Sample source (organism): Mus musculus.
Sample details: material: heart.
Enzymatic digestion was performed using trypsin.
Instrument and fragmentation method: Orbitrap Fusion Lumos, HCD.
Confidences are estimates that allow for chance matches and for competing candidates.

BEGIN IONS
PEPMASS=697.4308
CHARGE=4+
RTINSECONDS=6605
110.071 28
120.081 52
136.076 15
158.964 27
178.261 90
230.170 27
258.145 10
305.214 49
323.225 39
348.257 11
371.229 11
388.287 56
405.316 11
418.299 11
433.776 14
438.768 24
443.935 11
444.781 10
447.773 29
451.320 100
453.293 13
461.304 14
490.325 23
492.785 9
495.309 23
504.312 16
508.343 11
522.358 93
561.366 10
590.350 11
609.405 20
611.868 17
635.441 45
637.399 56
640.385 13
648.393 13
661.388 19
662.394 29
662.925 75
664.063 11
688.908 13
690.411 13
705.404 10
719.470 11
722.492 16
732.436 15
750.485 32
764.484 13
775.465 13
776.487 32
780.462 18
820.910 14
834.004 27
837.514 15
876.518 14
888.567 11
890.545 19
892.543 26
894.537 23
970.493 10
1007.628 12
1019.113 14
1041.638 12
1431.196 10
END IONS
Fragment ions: 120.08 F immonium; 258.15 internal-LSG; 305.21 tag ion; 371.23 internal-LSGL; 405.32 a1; 438.77 b6-H2O^2+; 447.77 b6^2+; 451.32 y1; 490.33 b2; 495.31 b7-H2O^2+; 504.31 b7^2+; 522.36 y2; 561.37 internal-K(tmtpro)Q; 609.41 a3; 635.44 y3; 637.40 b3; 662.93 y6^2+; 690.41 internal-K(tmtpro)QE; 719.47 y7^2+; 722.49 a4; 750.49 b4; 764.48 y4; 775.47 internal-DNIK(tmtpro); 776.49 y8^2+; 834.00 y9^2+; 837.51 b5; 876.52 b6-H2O; 890.55 y10^2+; 892.54 y5; 894.54 b6; 1007.63 b7; 1019.11 y13^2+
Hits:
  K(tmtpro)GFLSGLLDNIK(tmtpro)QELAK(tmtpro) 0.99
Mods: a TMTpro tag on K1, a TMTpro tag on K12 and a TMTpro tag on K17
Chemical formula: C109[13C]21H219N25[15N]6O34
Theoretical neutral mass: 2785.6887 Da
Precursor error: +1.9 ppm
Share of listed intensity explained: 60%
Bonds covered: 15 of 16
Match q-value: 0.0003
Protein's organism: Mus musculus
Neutral mass: 2785.694 Da
Stretches of unproven order: K1-G2